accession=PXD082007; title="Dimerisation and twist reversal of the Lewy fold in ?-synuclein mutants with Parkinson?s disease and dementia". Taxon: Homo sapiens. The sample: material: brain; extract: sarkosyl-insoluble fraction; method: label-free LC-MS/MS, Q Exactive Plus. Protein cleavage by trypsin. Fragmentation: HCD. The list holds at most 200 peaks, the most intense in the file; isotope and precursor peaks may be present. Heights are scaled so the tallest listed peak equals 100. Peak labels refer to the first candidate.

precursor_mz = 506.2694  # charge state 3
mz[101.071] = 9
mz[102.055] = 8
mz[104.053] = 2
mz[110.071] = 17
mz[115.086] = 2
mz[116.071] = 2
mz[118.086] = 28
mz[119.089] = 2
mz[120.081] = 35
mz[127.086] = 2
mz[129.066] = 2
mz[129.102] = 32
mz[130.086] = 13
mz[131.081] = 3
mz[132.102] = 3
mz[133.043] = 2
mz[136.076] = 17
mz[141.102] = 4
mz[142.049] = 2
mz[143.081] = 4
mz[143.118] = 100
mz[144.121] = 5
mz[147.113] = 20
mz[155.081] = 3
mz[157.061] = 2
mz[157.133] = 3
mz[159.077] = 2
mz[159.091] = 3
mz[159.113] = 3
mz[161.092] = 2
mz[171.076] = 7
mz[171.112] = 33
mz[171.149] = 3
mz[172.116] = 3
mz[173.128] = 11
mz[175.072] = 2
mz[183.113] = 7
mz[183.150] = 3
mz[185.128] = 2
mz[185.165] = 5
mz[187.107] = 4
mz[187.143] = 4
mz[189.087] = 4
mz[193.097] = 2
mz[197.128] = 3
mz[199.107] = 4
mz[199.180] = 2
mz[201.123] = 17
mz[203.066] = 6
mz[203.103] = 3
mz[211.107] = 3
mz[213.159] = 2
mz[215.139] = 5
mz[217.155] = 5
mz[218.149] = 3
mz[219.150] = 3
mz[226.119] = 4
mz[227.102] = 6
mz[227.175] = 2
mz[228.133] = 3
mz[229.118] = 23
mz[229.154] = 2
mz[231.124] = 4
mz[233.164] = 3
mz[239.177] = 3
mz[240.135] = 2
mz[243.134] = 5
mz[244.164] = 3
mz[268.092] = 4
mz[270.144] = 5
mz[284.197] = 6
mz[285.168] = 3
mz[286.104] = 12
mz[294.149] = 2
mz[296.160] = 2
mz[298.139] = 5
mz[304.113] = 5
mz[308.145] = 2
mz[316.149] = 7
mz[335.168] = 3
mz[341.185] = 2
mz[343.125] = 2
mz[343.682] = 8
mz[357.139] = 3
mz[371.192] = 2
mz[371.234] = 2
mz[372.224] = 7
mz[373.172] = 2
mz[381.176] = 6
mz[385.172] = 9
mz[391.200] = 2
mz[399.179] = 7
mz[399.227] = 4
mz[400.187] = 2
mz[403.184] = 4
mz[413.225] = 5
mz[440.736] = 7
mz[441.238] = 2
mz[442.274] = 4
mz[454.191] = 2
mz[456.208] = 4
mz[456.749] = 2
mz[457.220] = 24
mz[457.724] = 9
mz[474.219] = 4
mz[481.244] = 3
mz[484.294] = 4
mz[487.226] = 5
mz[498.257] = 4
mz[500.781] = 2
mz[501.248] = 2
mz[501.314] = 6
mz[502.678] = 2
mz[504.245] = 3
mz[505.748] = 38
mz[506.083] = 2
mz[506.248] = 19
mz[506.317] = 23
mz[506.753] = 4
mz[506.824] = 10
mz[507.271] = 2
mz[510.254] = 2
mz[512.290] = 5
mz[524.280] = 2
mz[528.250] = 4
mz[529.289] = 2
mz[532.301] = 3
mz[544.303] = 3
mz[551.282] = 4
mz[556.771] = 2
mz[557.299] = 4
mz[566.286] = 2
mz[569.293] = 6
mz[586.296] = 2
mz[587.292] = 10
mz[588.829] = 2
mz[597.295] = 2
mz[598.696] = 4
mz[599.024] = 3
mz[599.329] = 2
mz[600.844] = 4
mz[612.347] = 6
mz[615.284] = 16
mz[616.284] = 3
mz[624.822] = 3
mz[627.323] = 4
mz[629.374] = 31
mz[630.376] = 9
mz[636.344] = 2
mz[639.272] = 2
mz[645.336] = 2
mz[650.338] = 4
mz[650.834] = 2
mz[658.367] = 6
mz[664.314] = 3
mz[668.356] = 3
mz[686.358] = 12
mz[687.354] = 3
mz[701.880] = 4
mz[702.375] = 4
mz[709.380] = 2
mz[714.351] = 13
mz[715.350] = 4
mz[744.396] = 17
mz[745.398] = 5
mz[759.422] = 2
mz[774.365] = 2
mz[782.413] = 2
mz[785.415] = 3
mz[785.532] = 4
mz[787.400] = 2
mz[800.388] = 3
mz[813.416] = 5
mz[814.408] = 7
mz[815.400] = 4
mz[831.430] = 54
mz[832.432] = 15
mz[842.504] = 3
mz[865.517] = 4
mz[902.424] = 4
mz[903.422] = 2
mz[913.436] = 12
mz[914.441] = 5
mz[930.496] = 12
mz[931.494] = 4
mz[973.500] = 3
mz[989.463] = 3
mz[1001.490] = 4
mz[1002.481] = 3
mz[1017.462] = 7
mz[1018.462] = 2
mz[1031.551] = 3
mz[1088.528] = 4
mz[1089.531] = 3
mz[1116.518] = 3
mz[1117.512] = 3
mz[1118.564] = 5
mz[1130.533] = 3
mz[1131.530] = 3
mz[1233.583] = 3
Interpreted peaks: 118.086: y1 +V | 217.155: y2 +V | 501.314: y4 +RQ | 629.374: y5 +Q | 744.396: y6 +D | 831.430: y7 +S | 930.496: y8 +V | 1031.551: y9 +T | 1118.564: y10 +S | 1233.583: y11 +D | 171.112: b2 +GI | 284.197: b3 +I | 399.227: b4 +D | 587.292: b6 +ST | 686.358: b7 +V | 484.294: y4-NH3 | 612.347: y5-NH3 | 813.416: y7-H2O | 814.408: y7-NH3 | 456.749: y8-H2O++ | 551.282: y10-NH3++ | 569.293: b6-H2O | 668.356: b7-H2O | 143.118: a2 | 286.104: internal-DST-H2O | 298.139: internal-IDS-H2O | 304.113: internal-DST | 316.149: internal-IDS | 403.184: internal-DSTV | 413.225: internal-QRQ | 487.226: internal-SDQR | 512.290: internal-QRQV | 528.250: internal-DQRQ | 101.071: Imm-Q | 119.089: y1 isotope | 144.121: a2 isotope | 172.116: b2 isotope | 630.376: y5 isotope | 745.398: y6 isotope | 832.432: y7 isotope | 931.494: y8 isotope
Peptide candidates:
1. GIIDSTVSDQRQVV [confident]
PTMs: none; Mass error: -1.9 ppm; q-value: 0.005; Protein match: Plasma membrane calcium-transporting ATPase 1 (ATP2B1, P20020); Residues whose order the peaks leave open: G1-I2, R11-Q12